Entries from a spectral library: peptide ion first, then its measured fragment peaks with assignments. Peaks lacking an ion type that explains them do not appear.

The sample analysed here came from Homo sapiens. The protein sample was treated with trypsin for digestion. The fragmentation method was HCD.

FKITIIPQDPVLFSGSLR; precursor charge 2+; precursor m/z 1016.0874
120.08 [149] Imm-F,
173.13 [47] SL-CO internal,
175.12 [39] y1,
201.12 [77] SL internal,
215.14 [46] IT internal,
244.09 [34] QD internal,
276.17 [153] b2,
310.21 [71] PVL internal,
328.22 [73] ITI internal,
389.25 [141] b3,
472.29 [37] b4-H2O,
490.30 [89] b4,
575.39 [56] a5,
585.37 [104] b5-H2O,
603.39 [261] b5,
658.35 [35] y12²⁺,
666.35 [33] y6,
688.47 [83] a6,
698.46 [110] b6-H2O,
716.47 [380] b6,
975.56 [359] y9,
1056.60 [35] b9,
1090.57 [52] y10,
1315.70 [999] y12,
1428.77 [222] y13,
1429.79 [222] y13+i,
1541.85 [53] y14,
1642.92 [87] y15,
1643.92 [107] y15+i
Confidence in the match: secure, 99%